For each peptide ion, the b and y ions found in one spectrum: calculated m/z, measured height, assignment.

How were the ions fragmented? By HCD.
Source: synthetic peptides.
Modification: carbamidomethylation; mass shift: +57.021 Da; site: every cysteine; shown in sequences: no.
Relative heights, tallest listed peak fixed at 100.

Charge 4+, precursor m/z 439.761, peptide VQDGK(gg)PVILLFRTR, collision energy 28
228.134	10	b2
321.664	5	b5^2+
343.161	2	b3
372.241	18	y9^3+
400.183	2	b4
403.256	6	y6^2+
459.798	26	y7^2+
471.961	1	y11^3+
509.332	15	y8^2+
557.858	100	y9^2+
642.321	3	b5
692.420	1	y5
707.438	1	y11^2+

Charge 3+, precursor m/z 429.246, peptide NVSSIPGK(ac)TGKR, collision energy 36
175.119	18	y1
214.119	9	b2
301.151	1	b3
303.214	1	y2
316.198	3	y5^2+
344.709	4	y6^2+
360.235	8	y3
393.235	76	y7^2+
449.777	2	y8^2+
461.283	16	y4
631.389	9	y5
688.410	39	y6
785.463	100	y7
898.547	1	y8

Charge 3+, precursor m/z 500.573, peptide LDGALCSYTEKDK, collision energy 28
147.113	6	y1
229.118	23	b2
262.140	5	y2
286.140	5	b3
357.177	7	b4
390.235	5	y3
470.261	2	b5
515.729	22	y8^2+
519.277	5	y4
572.271	35	y9^2+
607.790	9	y10^2+
620.325	14	y5
636.300	94	y11^2+
693.814	100	y12^2+
783.388	10	y6
870.420	29	y7
1030.451	30	y8
1143.535	6	y9

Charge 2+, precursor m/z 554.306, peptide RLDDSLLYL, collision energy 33
132.102	10	y1
295.165	35	y2
385.219	3	b3
500.246	10	b4
587.278	12	b5
700.362	57	b6
813.446	100	b7
976.510	14	b8

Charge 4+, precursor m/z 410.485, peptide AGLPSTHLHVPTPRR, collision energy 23
129.066	1	b2
242.150	4	b3
313.690	3	y5^2+
405.235	2	y10^3+
431.754	2	y7^2+
434.246	4	y11^3+
466.597	100	y12^3+
488.296	1	y8^2+
504.292	4	y13^3+
523.299	6	y14^3+
556.825	2	y9^2+
607.349	2	y10^2+
626.373	1	y5
650.865	3	y11^2+
699.392	2	y12^2+

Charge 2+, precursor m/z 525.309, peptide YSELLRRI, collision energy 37
132.102	31	y1
251.103	62	b2
279.198	51	y4^2+
288.203	44	y2
335.740	72	y5^2+
380.145	33	b3
443.777	31	y7^2+
459.761	100	b7^2+
493.229	18	b4
557.388	18	y4
762.414	46	b6
886.547	13	y7

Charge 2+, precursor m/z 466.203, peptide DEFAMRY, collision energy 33
182.081	12	y1
245.077	41	b2
338.182	9	y2
344.168	2	y5^2+
392.145	3	b3
469.223	35	y3
540.260	85	y4
687.328	100	y5

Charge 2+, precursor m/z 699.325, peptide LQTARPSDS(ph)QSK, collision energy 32
147.113	47	y1
234.145	85	y2
242.150	100	b2
343.198	14	b3
362.203	15	y3
529.202	16	y4
570.336	69	b5
828.313	26	y7
869.448	94	b8

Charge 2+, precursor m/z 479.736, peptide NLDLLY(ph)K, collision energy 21
147.113	1	y1
228.134	42	b2
343.161	9	b3
390.142	9	y2
422.714	8	y6^2+
456.245	4	b4
503.227	16	y3
569.329	1	b5
616.311	19	y4
731.338	100	y5
844.422	4	y6